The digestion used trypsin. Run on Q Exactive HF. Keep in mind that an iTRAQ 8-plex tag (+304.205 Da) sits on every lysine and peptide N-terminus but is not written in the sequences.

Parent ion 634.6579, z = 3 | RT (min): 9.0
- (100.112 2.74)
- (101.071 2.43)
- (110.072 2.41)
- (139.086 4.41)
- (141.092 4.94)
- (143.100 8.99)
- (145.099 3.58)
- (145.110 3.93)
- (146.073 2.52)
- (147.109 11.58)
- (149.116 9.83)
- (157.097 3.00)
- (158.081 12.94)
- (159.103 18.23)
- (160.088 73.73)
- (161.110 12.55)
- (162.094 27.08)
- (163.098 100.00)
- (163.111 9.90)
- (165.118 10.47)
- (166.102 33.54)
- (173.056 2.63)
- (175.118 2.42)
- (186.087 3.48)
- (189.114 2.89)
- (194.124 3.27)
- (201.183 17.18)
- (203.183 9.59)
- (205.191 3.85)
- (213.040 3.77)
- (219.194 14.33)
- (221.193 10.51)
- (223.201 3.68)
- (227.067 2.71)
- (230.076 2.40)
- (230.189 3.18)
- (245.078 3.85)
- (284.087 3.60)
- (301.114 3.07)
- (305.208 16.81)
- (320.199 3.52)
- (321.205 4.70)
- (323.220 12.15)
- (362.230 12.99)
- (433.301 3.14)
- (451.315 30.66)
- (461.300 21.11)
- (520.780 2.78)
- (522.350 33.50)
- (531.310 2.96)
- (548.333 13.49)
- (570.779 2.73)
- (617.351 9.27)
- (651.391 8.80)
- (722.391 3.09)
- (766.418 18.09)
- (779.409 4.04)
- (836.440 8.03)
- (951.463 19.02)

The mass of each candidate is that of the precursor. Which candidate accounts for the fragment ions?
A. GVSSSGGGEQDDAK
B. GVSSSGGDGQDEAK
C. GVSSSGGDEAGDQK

GVSSSGGDGQDEAK, option B.

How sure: 0.99
Matched peaks: 101.07 -> Imm-Q | 230.08 -> GGD internal | 301.11 -> DGQ internal | 305.21 -> whole tag | 362.23 -> b1 | 433.30 -> a2 | 451.32 -> y1 | 461.30 -> b2 | 522.35 -> y2 | 548.33 -> b3 | 617.35 -> b4-H2O | 651.39 -> y3 | 722.39 -> b5 | 766.42 -> y4 | 779.41 -> b6 | 836.44 -> b7 | 951.46 -> b8